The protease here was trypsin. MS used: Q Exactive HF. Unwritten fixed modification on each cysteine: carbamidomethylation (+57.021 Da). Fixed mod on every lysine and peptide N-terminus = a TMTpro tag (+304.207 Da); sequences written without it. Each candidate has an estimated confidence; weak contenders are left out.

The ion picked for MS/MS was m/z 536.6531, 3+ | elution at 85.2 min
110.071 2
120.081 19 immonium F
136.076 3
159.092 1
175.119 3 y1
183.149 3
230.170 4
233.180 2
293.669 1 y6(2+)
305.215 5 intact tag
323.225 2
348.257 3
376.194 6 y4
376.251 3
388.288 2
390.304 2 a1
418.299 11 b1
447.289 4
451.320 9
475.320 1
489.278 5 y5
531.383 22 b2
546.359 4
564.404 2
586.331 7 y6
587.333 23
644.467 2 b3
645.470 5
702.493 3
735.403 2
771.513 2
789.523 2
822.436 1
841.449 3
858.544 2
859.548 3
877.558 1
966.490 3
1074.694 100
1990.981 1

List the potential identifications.
ILIGSSFPLSGGR [secure, 99%]

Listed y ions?
y1, y4, y5 and y6.